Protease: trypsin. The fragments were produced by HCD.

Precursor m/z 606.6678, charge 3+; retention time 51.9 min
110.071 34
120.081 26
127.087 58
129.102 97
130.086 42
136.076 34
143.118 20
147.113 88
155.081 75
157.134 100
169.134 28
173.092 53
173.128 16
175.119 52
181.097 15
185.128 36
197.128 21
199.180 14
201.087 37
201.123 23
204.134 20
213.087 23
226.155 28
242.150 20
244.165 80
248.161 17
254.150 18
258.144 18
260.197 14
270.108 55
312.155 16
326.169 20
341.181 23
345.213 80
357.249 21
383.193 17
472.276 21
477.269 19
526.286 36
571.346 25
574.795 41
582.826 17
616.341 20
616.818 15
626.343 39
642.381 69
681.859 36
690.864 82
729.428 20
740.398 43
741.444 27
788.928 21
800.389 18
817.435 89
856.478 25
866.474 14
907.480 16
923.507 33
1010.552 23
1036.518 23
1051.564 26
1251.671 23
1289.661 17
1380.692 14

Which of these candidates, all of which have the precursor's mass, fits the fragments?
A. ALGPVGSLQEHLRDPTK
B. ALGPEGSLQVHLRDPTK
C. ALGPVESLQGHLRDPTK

Answer C: ALGPVESLQGHLRDPTK.

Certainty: 99%
Fragment assignments: 147.113 y1 | 248.161 y2 | 345.213 y3 | 616.341 y5 | 729.428 y6 | 923.507 y8 | 1051.564 y9 | 526.286 y9(2+) | 582.826 y10(2+) | 1251.671 y11 | 626.343 y11(2+) | 690.864 y12(2+) | 740.398 y13(2+) | 788.928 y14(2+) | 817.435 y15(2+) | 185.128 b2 | 242.150 b3 | 129.102 y1-H2O | 130.086 y1-NH3 | 681.859 y12-H2O(2+) | 157.134 a2 | 127.087 GP-CO internal | 155.081 GP internal | 169.134 PV-CO internal | 173.128 SL-CO internal | 197.128 PV internal | 201.123 SL internal | 213.087 DP internal | 254.150 GPV internal | 326.169 PVE internal | 383.193 GPVE internal | 110.071 Imm-H